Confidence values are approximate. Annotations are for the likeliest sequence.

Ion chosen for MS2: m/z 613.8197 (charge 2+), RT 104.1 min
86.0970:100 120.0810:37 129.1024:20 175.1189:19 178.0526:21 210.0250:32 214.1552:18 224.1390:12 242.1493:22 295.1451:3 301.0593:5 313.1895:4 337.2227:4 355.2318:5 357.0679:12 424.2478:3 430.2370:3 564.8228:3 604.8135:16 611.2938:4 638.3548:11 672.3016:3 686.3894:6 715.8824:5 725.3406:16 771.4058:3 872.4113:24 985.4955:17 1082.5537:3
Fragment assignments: imm L/I at 86.0970, imm F at 120.0810, y6 at 872.4113, b2 at 242.1493, y1 at 175.1189, a2 at 214.1552, y7 at 985.4955, y5 at 725.3406, p-H2O²⁺ at 604.8135, b2-H2O at 224.1390, b3 at 355.2318, b3-H2O at 337.2227, y4 at 611.2938
Leading candidate: QLIFNC[Carbamidomethyl]YIR, almost certain
Chemical formula: C56H87N15O14S
Mass error: -2.4 ppm
Share of listed intensity explained: 68%
Bond coverage: 5 of 8

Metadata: The origin of the sample is Caenorhabditis elegans. Sample details: material: whole worms; extract: tryptic digest of worm lysate. Protein cleavage by trypsin. Acquired on Q Exactive.